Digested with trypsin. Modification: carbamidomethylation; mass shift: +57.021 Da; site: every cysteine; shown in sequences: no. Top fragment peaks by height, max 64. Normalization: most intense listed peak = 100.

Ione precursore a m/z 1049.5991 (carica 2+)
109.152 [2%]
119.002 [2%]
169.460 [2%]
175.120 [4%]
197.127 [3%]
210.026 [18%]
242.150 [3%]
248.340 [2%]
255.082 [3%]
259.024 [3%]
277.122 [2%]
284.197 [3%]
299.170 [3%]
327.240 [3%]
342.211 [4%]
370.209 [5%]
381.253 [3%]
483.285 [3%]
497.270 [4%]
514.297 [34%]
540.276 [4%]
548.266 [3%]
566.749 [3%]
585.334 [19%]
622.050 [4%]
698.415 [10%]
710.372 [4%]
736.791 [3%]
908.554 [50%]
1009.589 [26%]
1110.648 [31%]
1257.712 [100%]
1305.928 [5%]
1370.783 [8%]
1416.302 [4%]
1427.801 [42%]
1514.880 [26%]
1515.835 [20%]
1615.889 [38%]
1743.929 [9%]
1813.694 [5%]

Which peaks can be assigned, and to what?
y1 175.12, GLA internal 242.15, b3 284.20, GLAG internal 299.17, b6 483.29, y4-17 497.27, y4 514.30, y5 585.33, y6 698.42, b9-18 710.37, y8 908.55, y9 1009.59, y10 1110.65, y11 1257.71, y12 1370.78, y13 1427.80, y14 1514.88, y15 1615.89

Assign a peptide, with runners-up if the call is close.
IGLAGATSGIFTTPILAPLER
Chance of being right: 99%

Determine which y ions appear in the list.
y1, y4, y5, y6, y8, y9, y10, y11, y12, y13, y14 and y15.

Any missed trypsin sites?
Zero missed sites.